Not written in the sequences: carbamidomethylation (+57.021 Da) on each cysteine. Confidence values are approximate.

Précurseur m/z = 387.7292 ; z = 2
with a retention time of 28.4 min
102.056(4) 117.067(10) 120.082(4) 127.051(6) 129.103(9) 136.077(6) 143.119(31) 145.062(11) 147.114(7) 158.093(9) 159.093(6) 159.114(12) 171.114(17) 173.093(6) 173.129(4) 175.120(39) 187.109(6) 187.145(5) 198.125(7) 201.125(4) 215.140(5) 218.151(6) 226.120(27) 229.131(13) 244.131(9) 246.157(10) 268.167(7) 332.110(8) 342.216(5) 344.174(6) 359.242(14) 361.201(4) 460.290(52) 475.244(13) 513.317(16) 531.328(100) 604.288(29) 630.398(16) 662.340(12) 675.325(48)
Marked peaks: a2+ = 117.067, b2-H2O+ = 127.051, internal VA-CO = 143.119, b2+ = 145.062, y1-NH3+ = 158.093, internal SV-CO = 159.114, internal VA = 171.114, internal AT = 173.093, y1+ = 175.120, internal SV = 187.109, internal TL-CO = 187.145, internal TL = 215.140, b3-H2O+ = 226.120, y2-NH3+ = 229.131, b3+ = 244.131, y2+ = 246.157, y3-NH3+ = 342.216, y3+ = 359.242, y4+ = 460.290, y5-H2O+ = 513.317, y5+ = 531.328, y6+ = 630.398
First choice: GSVATLAR (firm, 99%)
Formula: C32H59N11O11
Monoisotopic mass: 773.4396 Da
Error: +5.5 ppm
Backbone bonds with an ion: 6 of 7

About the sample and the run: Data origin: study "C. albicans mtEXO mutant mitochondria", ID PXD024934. Species: Candida albicans. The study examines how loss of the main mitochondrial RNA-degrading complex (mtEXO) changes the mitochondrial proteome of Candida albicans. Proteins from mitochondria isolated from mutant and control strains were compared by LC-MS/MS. Recorded for this sample: material: isolated mitochondria; extract: FASP trypsin digest. Digestion was done with trypsin. Precursors were fragmented using HCD; instrument: LTQ Orbitrap Elite.